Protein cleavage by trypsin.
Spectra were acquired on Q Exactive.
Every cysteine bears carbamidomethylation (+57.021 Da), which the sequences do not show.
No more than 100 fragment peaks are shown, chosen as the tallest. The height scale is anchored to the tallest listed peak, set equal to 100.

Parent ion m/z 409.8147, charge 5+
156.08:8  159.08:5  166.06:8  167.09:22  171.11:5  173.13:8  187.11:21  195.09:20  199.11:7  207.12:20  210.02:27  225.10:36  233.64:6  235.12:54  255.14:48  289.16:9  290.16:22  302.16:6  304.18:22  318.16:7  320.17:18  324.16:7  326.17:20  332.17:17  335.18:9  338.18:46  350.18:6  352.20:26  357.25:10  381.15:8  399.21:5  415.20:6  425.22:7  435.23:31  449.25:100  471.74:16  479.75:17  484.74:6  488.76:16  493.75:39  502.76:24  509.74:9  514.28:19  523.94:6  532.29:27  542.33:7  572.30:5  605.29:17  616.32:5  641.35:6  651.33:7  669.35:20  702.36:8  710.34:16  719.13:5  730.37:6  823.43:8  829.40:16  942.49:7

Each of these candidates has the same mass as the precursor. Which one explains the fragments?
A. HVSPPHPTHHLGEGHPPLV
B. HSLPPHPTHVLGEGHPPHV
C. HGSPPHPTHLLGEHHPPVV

B, that is, HSLPPHPTHVLGEGHPPHV.

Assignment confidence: very strong
Fragment assignments: 449.25 y4+, 235.12 int. PH, 255.14 y2+, 338.18 b3+, 493.75 b9-H2O++, 225.10 b2+, 435.23 b4+, 532.29 b5+, 352.20 y3+, 502.76 b9++, 167.09 int. GH-CO, 207.12 int. PH-CO, 195.09 int. GH, 326.17 b6-H2O++, 669.35 b6+, 514.28 b5-H2O+, 320.17 b3-H2O+, 332.17 int. PPH, 829.40 y8+, 471.74 y9++, 335.18 b6++, 381.15 int. GEGH, 651.33 b6-H2O+, 199.11 int. PT, 942.49 y9+, 425.22 b8-H2O++, 415.20 y8++, 641.35 a6+, 730.37 b14++, 171.11 int. LG